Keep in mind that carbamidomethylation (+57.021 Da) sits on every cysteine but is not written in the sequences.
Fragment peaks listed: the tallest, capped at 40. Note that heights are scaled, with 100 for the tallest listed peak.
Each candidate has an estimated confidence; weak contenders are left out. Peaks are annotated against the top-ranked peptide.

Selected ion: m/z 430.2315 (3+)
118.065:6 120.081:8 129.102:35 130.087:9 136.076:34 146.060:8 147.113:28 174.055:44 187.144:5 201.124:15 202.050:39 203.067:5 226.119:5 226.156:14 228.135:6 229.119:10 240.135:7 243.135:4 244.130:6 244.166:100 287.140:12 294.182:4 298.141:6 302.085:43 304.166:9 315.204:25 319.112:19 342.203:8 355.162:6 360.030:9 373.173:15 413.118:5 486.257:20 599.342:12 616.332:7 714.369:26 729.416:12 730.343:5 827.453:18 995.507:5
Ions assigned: no assignments
Proposed peptide: no confident match
Measured neutral mass: 1287.673 Da

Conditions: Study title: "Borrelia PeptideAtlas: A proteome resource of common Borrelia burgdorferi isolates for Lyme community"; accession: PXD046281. Origin (species): Borreliella burgdorferi. The sample: run type: fraction series; strain: B31-5A4; extract: total proteome, high pH reversed-phase fractionation; fraction: fraction 3.